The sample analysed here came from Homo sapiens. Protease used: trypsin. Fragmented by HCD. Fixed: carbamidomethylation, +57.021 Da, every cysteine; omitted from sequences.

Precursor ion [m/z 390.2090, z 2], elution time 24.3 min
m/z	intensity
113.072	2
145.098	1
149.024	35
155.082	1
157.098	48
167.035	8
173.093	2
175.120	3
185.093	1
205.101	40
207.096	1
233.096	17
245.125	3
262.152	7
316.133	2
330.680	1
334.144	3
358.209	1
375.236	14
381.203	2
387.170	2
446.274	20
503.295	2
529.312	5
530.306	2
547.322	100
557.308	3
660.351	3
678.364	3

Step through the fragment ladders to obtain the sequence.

Precursor m/z 390.2090 at 2+ works out to 778.403 Da neutral mass.

The y-ion series, read from the C-terminus, with a start of 19.018 (water plus a proton):
y1 175.120: +156.102 = R
y2 262.152: +87.032 = S
y3 375.236: +113.084 = L/I
y4 446.274: +71.038 = A
y5 547.322: +101.048 = T
y6 678.364: +131.042 = M
From the last y ion up to MH+: 101.05 = T

With a proton (1.007) as the starting point, the b ladder from the N-terminus reads:
b2 233.096: +232.089 = maybe M + T; order not shown
b3 334.144: +101.048 = T

The sequence assigned to this spectrum is TMTAISR, and its computed mass is 778.401 Da. Caveat: nothing in these steps tells L from I.

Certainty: 99%
Matched peaks:
m/z 175.12: y1
m/z 262.15: y2
m/z 375.24: y3
m/z 446.27: y4
m/z 547.32: y5
m/z 678.36: y6
m/z 233.10: b2
m/z 334.14: b3
m/z 245.13: y2-NH3
m/z 358.21: y3-NH3
m/z 529.31: y5-H2O
m/z 660.35: y6-H2O
m/z 330.68: y6-H2O(2+)
m/z 316.13: b3-H2O
m/z 387.17: b4-H2O
m/z 205.10: a2
m/z 381.20: precursor-H2O(2+)
m/z 145.10: internal TA-CO
m/z 155.08: internal TA-H2O
m/z 173.09: internal TA